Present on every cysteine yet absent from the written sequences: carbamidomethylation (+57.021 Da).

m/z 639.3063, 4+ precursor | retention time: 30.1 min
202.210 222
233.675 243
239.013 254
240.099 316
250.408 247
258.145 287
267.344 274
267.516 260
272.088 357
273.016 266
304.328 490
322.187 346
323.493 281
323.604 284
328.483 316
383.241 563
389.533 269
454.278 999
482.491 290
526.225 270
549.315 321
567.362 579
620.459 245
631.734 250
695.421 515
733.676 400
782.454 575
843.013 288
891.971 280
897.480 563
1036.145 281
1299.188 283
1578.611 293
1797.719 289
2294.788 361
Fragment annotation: b2-H2O = 240.099, internal LAH = 322.187, y3 = 383.241, y4 = 454.278, internal PQDGQ = 526.225, y5 = 567.362, y7 = 695.421, y8 = 782.454, y9 = 897.480
Suggested sequence: EQGKEEEKPQDGQSSDSGALAHVK
Probability: 90%
PTMs: none
Elemental formula: C104H168N32O43
Monoisotopic mass: 2553.1943 Da
Precursor error: +0.7 ppm
Share of listed intensity explained: 38%
Bonds covered: 6 of 23
Measured neutral mass: 2553.196 Da
Residues the ladder does not order: E1-S15, G18-A19, H22-K24

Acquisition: Digestion protease: trypsin. Run on Q Exactive.